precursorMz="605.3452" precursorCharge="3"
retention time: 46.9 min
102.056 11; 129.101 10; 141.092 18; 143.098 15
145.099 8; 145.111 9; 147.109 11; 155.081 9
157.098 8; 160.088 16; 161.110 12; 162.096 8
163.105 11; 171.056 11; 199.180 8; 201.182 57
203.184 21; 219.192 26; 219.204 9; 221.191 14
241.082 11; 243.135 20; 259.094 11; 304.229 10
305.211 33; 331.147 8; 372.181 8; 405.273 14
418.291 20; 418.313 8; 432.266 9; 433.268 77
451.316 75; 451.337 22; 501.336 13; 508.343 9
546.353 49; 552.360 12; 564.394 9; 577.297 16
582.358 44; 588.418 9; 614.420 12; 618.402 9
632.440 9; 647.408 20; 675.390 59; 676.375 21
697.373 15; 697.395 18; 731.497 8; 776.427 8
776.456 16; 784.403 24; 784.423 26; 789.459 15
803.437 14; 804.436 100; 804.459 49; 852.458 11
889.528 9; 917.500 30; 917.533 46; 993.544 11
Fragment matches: 451.316 -> y1 +K[+304.2054] | 582.358 -> y2 +M | 784.423 -> y4 +SD | 433.268 -> b1 +[+304.2054]-Q | 546.353 -> b2 +L | 675.390 -> b3 +E | 804.436 -> b4 +E | 917.533 -> b5 +L | 993.544 -> y6-NH3 | 405.273 -> a1 | 647.408 -> a3 | 889.528 -> a5 | 241.082 -> EE-H2O internal | 243.135 -> LE internal | 259.094 -> EE internal | 102.056 -> immonium E | 305.211 -> whole tag
Best match: [+304.2054]-QLEELLSDMK[+304.2054]
Confidence: 0.99
Formula: C65[13C]14H136N18[15N]2O25S; Precursor error: +1.2 ppm; Neutral mass: 1813.014 Da

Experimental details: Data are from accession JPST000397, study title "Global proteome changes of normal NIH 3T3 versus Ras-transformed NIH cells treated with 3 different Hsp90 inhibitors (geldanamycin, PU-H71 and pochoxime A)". Source organism: Mus musculus. The sample: material: cultured fibroblast cells; time: 24 h treatment; medium: DMEM with 10% fetal bovine serum; mixed in run: normal NIH-3T3 and Ras-transformed NIH-3T3 cells treated with vehicle (DMSO), geldanamycin, PU-H71 or pochoxime A. The sample was digested using trypsin. The instrument in this experiment was TripleTOF 5600.